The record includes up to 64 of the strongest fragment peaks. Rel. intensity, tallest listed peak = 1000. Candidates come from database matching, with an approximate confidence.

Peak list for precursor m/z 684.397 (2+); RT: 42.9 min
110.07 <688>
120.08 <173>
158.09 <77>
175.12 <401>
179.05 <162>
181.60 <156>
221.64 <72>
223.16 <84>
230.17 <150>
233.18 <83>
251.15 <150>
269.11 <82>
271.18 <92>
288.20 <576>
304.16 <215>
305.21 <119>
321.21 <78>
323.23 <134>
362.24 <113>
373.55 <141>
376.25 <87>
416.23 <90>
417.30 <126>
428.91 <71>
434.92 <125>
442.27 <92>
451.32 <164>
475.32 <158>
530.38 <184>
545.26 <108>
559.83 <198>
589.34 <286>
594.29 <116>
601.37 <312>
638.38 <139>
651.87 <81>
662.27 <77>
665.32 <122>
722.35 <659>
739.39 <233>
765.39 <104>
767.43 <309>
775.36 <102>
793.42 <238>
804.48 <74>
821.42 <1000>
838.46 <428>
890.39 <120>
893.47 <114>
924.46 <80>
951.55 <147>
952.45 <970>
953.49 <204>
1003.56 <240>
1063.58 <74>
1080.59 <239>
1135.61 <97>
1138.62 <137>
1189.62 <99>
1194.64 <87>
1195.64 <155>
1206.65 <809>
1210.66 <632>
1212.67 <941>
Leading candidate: (tmtpro)-GIYEALELR
Certainty: 0.99
Calculated mass: 1366.7781 Da | Matched intensity: 22% | Backbone bonds with an ion: 8 of 8 | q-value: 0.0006 | Termini: one end was not made by the enzyme | Order not fixed by the main ion series: none
Peak annotations:
  175.12 y1+
  288.20 y2+
  601.37 y5+
  893.47 y7+
  362.24 b1+
  475.32 b2+
  638.38 b3+
  767.43 b4+
  838.46 b5+
  951.55 b6+
  1080.59 b7+
  158.09 y1-NH3+
  271.18 y2-NH3+
  305.21 cleaved tag

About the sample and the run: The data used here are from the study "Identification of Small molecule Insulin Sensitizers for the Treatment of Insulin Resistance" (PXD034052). Biological source: Mus musculus. Sample details: multiplex: pooled TMTpro-16plex channels of mixed experimental conditions. The proteins were cleaved with trypsin. MS2 spectra: HCD, acquired on Orbitrap Eclipse.